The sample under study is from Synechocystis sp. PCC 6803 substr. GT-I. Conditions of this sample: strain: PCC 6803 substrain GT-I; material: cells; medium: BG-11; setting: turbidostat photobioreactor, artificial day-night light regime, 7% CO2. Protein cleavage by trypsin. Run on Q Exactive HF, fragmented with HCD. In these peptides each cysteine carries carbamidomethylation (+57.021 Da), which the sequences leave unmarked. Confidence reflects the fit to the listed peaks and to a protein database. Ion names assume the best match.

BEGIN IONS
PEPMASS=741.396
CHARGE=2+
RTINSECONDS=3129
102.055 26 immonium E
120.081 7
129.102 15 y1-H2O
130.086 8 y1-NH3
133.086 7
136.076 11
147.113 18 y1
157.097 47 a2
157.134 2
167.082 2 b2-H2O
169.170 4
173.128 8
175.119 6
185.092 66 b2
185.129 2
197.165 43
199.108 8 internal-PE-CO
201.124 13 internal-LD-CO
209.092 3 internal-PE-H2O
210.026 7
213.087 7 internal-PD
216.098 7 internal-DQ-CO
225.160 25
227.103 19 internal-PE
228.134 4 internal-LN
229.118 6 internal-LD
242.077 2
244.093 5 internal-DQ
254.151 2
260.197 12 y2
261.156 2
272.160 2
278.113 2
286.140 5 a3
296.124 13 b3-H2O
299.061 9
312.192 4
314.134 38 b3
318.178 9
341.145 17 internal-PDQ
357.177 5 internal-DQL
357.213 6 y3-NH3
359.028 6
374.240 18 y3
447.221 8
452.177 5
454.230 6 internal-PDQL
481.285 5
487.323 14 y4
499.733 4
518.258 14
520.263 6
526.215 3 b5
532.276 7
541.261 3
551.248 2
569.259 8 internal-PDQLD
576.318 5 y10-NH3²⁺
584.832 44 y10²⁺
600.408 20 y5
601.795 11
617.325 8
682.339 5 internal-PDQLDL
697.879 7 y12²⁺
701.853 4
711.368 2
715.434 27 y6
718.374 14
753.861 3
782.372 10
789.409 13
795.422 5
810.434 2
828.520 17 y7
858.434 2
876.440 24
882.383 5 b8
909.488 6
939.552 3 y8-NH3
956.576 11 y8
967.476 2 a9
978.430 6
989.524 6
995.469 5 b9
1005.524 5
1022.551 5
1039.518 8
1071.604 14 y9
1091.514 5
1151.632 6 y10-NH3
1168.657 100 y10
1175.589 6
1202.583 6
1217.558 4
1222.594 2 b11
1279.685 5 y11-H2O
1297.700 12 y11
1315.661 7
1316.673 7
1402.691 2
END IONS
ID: SPEPDQLDLLNLK (confidence 99%)
Elemental formula: C65H108N16O23; Calculated monoisotopic mass: 1480.7773 Da; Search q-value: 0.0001; Measured neutral mass: 1480.777 Da; Order not shown by the fragments: none